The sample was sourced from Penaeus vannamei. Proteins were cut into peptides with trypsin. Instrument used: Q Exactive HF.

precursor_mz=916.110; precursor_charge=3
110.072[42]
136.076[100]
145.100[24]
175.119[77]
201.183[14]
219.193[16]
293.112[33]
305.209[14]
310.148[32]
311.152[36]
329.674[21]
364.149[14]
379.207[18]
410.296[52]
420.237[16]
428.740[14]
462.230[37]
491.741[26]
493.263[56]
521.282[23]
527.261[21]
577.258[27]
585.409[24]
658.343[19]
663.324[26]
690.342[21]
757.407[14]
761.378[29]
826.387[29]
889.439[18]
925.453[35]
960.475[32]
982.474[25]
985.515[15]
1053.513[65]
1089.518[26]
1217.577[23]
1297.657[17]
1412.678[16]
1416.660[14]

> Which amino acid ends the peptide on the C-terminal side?
Arginine, R.

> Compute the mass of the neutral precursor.
M = (m/z − 1.00728) × 3 = 2745.308 Da.

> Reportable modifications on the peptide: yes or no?
Yes. To report: an iTRAQ 8-plex tag on the N-terminus.

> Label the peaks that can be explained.
- imm. Y, 136.08
- y1, 175.12
- b8, 1053.51
- y4, 462.23
- b6, 925.45
- internal YE, 293.11
- y9, 960.48
- b5, 826.39
- y7, 761.38
- y5, 577.26
- y10, 1089.52
- b4, 663.32
- b7, 982.47
- y11, 1217.58
- y6, 690.34
- y8, 889.44
- b1, 420.24
- b11, 1416.66
- internal AYE, 364.15

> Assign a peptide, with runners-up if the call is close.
{"[iTRAQ8plex]-DAGDYVGAYEALQEAQALDTADR": 0.99}

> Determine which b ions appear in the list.
b1, b4, b5, b6, b7, b8 and b11.

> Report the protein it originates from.
NMDA receptor-regulated protein 1 (C7M84_020215, A0A423SCP0), residues 417 to 439.